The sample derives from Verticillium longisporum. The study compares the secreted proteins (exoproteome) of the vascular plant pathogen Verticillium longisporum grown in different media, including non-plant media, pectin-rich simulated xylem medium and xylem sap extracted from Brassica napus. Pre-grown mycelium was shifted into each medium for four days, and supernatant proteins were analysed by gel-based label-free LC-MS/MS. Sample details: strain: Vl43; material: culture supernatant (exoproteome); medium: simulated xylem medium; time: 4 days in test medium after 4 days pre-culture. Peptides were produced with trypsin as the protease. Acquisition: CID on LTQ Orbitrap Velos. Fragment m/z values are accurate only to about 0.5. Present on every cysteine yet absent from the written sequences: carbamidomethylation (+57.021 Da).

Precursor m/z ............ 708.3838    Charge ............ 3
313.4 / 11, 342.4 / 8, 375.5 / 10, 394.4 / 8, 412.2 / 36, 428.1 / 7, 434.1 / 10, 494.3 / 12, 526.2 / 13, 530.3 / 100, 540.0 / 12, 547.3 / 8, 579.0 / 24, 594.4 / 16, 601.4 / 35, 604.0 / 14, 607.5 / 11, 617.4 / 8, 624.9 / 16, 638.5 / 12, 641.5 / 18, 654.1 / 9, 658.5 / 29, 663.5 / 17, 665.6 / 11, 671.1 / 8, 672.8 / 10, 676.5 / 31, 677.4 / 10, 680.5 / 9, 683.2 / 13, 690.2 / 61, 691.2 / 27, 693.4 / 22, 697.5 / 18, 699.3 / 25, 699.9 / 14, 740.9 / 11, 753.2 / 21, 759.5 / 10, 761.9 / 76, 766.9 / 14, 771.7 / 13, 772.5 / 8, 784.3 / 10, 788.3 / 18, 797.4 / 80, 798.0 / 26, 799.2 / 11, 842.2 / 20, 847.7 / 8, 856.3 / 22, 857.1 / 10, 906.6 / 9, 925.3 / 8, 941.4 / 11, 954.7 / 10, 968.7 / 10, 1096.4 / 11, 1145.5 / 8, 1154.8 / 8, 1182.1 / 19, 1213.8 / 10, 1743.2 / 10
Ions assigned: 412.2 [b5], 530.3 [y5], 601.4 [y6], 641.5 [b14 2+], 676.5 [b15 2+], 753.2 [b17-H2O 2+], 761.9 [b17 2+], 771.7 [y16 2+], 784.3 [b9], 797.4 [b18 2+], 842.2 [y9], 847.7 [y18-H2O 2+]
Suggested sequence: GGPTVVATTAAELIAAVAGNDPK
Estimated confidence: 90%
Modified residues: none
Error: +1.2 ppm
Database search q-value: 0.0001
Observed mass: 2122.130 Da